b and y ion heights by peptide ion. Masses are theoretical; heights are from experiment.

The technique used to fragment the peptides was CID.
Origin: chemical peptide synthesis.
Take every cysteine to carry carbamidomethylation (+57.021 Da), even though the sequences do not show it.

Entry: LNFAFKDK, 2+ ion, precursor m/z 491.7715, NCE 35
869.452 | 10 [y7+]
836.430 | 18 [b7+]
755.409 | 100 [y6+]
721.403 | 3 [b6+]
608.340 | 55 [y5+]
593.308 | 6 [b5+]
537.303 | 30 [y4+]
446.240 | 8 [b4+]
435.229 | 46 [y7++]
390.235 | 8 [y3+]
378.208 | 11 [y6++]
375.203 | 21 [b3+]
361.205 | 4 [b6++]
262.140 | 11 [y2+]
228.134 | 45 [b2+]
147.113 | 4 [y1+]

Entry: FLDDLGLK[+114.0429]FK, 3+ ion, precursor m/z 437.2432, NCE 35
819.509 | 2 [y6+]
774.403 | 9 [b7+]
706.425 | 18 [y5+]
661.319 | 51 [b6+]
649.403 | 12 [y4+]
604.298 | 9 [b5+]
582.308 | 29 [b9++]
536.319 | 83 [y3+]
525.285 | 100 [y8++]
508.774 | 5 [b8++]
491.214 | 33 [b4+]
467.771 | 8 [y7++]
410.258 | 46 [y6++]
376.187 | 6 [b3+]
353.716 | 22 [y5++]
325.205 | 16 [y4++]
294.181 | 58 [y2+]
268.663 | 13 [y3++]
261.160 | 27 [b2+]
147.113 | 4 [y1+]

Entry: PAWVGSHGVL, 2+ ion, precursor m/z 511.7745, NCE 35
925.489 | 5 [y9+]
891.447 | 16 [b9+]
854.452 | 29 [y8+]
792.379 | 10 [b8+]
735.357 | 5 [b7+]
668.373 | 20 [y7+]
598.298 | 2 [b6+]
569.304 | 29 [y6+]
454.245 | 18 [b4+]
446.227 | 100 [b9++]
427.730 | 4 [y8++]
425.251 | 5 [y4+]
396.693 | 38 [b8++]
368.182 | 2 [b7++]
355.176 | 18 [b3+]
231.170 | 1 [y2+]
169.097 | 9 [b2+]

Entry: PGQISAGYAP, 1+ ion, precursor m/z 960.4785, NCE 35
863.426 | 3 [y9+]
845.415 | 100 [b9+]
774.378 | 32 [b8+]
611.315 | 3 [b7+]
554.293 | 21 [b6+]
483.256 | 2 [b5+]
407.193 | 2 [y4+]
396.224 | 8 [b4+]
283.140 | 2 [b3+]